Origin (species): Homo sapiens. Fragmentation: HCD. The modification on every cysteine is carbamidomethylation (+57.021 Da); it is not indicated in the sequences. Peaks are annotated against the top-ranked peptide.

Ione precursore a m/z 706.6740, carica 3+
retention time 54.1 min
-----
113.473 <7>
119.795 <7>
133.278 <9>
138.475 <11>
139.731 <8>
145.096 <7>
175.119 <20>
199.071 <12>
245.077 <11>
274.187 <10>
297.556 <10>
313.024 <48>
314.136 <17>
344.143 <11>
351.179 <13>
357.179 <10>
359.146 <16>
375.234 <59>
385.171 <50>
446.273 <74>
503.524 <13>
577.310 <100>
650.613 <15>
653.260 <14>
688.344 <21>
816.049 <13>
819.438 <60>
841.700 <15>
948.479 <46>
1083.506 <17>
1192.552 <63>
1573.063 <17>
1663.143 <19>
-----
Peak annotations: y1 = 175.119, y2 = 274.187, y3 = 375.234, y4 = 446.273, y5 = 577.310, y7 = 819.438, y8 = 948.479, y10 = 1192.552, b3 = 314.136, b4 = 385.171, y6-H2O = 688.344, b2-H2O = 199.071, a4 = 357.179, ED internal = 245.077, VED internal = 344.143
Match: [Acetyl]-SSPAIQNSVEDELEMATVR
Probability correct: 0.99
Modifications: acetylation on the N-terminus
Chemical formula: C87H144N24O35S
Calculated mass: 2116.9947 Da
Precursor error: +2.6 ppm
Bonds covered: 10 of 18
Protein match: Kv channel-interacting protein 4 (KCNIP4, Q6PIL6)
Organism: Homo sapiens
Measured neutral mass: 2117.000 Da
Order not fixed by the main ion series: S1-P3, I5-V9, E10-D11, L13-E14